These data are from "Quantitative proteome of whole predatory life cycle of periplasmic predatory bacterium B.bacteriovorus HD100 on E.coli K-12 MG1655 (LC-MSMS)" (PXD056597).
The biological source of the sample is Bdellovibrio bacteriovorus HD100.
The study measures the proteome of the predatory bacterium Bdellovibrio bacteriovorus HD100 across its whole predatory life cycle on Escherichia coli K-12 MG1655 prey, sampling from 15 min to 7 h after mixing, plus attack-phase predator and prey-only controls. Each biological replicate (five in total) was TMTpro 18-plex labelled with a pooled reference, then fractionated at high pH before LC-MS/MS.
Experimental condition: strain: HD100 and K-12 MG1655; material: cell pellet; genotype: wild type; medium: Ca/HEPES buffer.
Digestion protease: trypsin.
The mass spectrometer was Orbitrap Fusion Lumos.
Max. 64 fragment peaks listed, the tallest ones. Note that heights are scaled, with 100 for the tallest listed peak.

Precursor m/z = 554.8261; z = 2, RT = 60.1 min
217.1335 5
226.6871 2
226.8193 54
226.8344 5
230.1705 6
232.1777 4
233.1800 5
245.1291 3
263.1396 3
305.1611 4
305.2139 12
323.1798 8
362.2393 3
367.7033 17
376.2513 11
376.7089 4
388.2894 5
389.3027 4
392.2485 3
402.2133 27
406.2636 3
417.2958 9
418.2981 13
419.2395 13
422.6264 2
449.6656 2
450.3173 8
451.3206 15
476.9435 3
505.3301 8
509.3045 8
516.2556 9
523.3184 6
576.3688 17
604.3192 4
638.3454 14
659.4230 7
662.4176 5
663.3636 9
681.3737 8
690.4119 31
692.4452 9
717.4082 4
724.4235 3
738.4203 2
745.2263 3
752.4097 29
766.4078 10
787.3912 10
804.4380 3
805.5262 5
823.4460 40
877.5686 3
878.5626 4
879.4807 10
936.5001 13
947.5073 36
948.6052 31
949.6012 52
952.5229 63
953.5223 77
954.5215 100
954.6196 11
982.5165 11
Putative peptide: [TMTpro]-SLANPFR
How sure: fairly high
Chemical formula: C44[13C]7H82N12[15N]2O13 | Protein: Small heat shock protein (hspC, Q6MPD8) | Position in protein: 12-18 | Protein's organism: Bdellovibrio bacteriovorus | Neutral mass: 1107.638 Da | Stretches of unproven order: P5-R7
Annotated peaks: 305.1611 = y2-NH3, 305.2139 = intact tag, 392.2485 = b1, 402.2133 = y3-NH3, 419.2395 = y3, 505.3301 = b2, 516.2556 = y4-NH3, 576.3688 = b3, 604.3192 = y5, 662.4176 = a4, 690.4119 = b4, 717.4082 = y6